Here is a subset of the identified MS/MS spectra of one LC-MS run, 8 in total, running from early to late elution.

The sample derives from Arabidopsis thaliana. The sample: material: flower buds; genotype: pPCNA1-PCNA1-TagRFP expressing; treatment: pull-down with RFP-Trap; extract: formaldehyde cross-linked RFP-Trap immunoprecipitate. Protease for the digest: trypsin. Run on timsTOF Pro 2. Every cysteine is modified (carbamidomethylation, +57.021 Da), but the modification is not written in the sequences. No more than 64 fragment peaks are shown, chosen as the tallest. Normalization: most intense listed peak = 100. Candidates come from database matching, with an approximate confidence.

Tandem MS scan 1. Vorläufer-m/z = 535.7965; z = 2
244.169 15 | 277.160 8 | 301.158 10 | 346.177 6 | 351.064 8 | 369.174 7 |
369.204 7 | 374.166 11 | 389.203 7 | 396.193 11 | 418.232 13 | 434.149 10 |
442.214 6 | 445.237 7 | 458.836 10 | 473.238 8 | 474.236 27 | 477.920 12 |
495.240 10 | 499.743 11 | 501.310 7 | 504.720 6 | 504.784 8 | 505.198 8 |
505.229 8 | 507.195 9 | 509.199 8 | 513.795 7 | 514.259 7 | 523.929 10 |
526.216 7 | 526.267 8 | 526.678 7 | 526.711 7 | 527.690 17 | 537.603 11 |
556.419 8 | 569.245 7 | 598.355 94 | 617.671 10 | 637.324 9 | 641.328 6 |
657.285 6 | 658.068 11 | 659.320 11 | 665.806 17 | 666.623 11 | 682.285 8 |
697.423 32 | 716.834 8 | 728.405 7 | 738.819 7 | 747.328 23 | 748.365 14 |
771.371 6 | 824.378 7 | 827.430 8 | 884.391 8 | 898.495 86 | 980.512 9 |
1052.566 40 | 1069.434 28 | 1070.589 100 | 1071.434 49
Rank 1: TASNVPASVPK (0.99)
Peak assignments:
y2	244.169
b4	374.166
b5	473.238
y5	501.310
y6	598.355
b7	641.328
y7	697.423
b9	827.430
y9	898.495
parent	1070.589

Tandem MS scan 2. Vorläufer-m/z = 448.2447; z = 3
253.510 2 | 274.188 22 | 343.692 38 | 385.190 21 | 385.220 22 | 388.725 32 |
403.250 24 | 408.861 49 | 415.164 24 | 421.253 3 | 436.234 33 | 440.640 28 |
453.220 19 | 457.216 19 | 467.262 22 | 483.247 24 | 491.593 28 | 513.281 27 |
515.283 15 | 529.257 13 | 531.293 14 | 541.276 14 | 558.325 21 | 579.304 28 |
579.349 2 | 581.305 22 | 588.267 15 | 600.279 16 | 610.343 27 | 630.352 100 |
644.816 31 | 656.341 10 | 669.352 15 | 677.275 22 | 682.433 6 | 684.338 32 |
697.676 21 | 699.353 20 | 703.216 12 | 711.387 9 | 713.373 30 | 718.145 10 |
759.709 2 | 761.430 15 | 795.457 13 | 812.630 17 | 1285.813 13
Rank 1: GKPMEGIVEQVR (0.85); or something else (0.15)
Peak assignments:
y2	274.188
y3-NH3	385.220
internal-PMEG	415.164
y4-H2O	513.281
y4	531.293
y10++	579.304
b6	600.279
y5	630.352
b7	713.373

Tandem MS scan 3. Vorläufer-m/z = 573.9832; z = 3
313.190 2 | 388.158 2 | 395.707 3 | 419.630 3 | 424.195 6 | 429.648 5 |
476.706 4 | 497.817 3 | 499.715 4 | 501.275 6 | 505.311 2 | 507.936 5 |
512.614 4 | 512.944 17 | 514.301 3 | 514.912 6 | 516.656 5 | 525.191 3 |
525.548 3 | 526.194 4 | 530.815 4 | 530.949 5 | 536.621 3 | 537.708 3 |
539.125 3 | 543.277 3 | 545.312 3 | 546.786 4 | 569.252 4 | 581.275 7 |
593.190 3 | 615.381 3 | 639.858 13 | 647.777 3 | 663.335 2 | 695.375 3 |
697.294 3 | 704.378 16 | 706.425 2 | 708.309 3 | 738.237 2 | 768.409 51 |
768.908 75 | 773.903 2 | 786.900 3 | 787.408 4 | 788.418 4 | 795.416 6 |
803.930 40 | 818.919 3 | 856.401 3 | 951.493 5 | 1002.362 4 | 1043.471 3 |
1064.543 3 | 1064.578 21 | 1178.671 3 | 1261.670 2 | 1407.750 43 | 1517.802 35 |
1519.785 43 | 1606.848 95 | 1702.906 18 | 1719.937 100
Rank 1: IAQETILYKDEQLR (0.99)
Peak assignments:
b3	313.190
b9++	530.815
b5	543.277
y4	545.312
y10++	639.858
y11-H2O++	695.375
y11++	704.378
y12++	768.409
y12++ isotope	768.908
y6	788.418
y13-NH3++	795.416
y13++	803.930
y7	951.493
y8	1064.578
y10-NH3	1261.670
y11	1407.750
y12-H2O	1517.802
y13	1606.848
parent	1719.937

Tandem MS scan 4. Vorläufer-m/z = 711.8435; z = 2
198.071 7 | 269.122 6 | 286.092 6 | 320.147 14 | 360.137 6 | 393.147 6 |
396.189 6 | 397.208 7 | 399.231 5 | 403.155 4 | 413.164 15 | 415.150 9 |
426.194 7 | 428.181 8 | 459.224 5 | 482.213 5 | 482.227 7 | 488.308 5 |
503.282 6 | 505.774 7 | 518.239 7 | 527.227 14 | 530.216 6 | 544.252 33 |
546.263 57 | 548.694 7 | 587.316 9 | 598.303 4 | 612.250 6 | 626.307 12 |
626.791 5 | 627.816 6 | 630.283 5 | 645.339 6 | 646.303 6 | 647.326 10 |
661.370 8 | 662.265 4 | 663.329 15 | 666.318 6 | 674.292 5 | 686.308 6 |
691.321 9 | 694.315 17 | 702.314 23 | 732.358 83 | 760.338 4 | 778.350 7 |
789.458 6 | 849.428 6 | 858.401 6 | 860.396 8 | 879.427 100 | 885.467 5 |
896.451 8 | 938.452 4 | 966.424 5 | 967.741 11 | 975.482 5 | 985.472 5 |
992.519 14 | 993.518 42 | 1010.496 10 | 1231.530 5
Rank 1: GNMQLFSVDQQR (0.99)
Peak assignments:
b4-H2O	413.164
b5-NH3	527.227
b5	544.252
y4	546.263
y10++	626.307
a6	663.329
b6-NH3	674.292
b6	691.321
y6	732.358
b7-H2O	760.338
b7	778.350
b8-NH3	860.396
y7	879.427
y8-NH3	975.482
y8	992.519
b11-NH3	1231.530

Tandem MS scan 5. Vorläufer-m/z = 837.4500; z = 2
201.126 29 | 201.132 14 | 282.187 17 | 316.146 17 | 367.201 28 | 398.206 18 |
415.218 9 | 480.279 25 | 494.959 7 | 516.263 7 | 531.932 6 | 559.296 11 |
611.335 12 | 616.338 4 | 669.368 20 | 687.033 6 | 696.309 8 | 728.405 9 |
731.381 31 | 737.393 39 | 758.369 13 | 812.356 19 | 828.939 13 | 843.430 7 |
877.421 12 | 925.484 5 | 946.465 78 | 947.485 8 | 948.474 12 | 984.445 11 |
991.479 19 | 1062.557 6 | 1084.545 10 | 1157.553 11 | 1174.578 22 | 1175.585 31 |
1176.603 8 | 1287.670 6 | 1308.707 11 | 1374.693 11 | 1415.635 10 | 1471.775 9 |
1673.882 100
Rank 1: SIVSLDLSQNHIYGK (0.99)
Peak assignments:
b2	201.126
internal-SLD	316.146
y3	367.201
internal-VSLD	415.218
y4	480.279
b7	728.405
y6	731.381
y13++	737.393
parent-NH3++	828.939
b9-H2O	925.484
y8	946.465
y10-NH3	1157.553
y10	1174.578
y10 isotope	1175.585
b11-H2O	1176.603
y11	1287.670
y12	1374.693
parent	1673.882

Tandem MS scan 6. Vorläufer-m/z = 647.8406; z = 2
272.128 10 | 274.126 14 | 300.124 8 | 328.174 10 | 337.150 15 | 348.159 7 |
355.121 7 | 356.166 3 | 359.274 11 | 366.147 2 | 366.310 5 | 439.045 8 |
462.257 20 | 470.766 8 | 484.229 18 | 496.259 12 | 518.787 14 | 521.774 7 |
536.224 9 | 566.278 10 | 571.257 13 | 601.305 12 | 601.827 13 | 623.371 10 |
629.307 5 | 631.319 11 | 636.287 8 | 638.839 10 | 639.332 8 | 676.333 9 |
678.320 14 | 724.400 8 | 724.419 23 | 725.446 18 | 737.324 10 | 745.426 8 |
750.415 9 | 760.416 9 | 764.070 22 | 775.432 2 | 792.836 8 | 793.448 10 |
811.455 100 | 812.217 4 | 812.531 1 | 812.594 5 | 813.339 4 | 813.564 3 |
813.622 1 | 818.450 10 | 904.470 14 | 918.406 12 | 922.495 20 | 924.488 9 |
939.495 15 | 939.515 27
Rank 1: (pyro)-QMLQSTTYIVK (0.90)
Peak assignments:
a3	328.174
b3	356.166
b4	484.229
b5	571.257
y5	623.371
parent-H2O++	638.839
parent-NH3++	639.332
y6	724.419
y7-H2O	793.448
y7	811.455
b8-H2O	918.406
y8-NH3	922.495
y8	939.515

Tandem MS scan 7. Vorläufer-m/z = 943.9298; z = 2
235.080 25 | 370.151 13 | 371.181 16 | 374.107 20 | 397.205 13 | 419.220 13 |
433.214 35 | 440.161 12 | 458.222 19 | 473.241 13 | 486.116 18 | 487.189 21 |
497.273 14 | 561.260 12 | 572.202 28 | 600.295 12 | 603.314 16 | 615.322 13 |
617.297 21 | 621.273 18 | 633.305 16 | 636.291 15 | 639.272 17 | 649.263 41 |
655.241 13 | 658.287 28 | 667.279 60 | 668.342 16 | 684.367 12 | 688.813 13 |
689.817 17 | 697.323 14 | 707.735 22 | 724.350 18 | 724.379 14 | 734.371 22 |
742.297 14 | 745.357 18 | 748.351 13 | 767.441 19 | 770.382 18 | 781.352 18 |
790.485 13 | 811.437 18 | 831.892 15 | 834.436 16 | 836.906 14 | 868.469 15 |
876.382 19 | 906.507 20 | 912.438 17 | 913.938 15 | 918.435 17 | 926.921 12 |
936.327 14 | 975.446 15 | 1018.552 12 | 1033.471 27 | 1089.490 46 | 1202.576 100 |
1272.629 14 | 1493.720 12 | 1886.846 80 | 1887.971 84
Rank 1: SM(ox)SYSIIGGEMLEYYK (0.90)
Peak assignments:
y3	473.241
b5	572.202
b6-H2O	667.279
b7-CH4SO	734.371
y7	975.446
y9	1089.490
y10	1202.576
parent	1886.846

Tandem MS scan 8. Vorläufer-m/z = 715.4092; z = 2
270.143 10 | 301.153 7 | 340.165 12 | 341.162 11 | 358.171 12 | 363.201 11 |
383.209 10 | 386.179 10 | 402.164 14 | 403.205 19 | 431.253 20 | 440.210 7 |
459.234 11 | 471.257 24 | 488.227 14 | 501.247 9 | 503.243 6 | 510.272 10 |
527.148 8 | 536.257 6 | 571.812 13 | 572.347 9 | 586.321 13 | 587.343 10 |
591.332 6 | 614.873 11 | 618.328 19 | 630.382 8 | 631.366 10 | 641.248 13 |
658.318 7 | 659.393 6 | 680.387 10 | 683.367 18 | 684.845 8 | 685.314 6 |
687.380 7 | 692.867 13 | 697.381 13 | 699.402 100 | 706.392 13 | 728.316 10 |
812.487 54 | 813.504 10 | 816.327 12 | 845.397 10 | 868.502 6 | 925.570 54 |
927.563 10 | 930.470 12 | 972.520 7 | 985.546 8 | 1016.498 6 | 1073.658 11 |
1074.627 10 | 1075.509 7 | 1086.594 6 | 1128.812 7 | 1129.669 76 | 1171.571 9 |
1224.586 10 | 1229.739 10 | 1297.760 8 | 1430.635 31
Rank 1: NSVGFILPNLEVK (0.99)
Peak assignments:
b3	301.153
b4-H2O	340.165
b4	358.171
y11++	614.873
b6	618.328
y6	699.402
parent-H2O++	706.392
y7	812.487
y8	925.570
y10	1129.669
y12-H2O	1297.760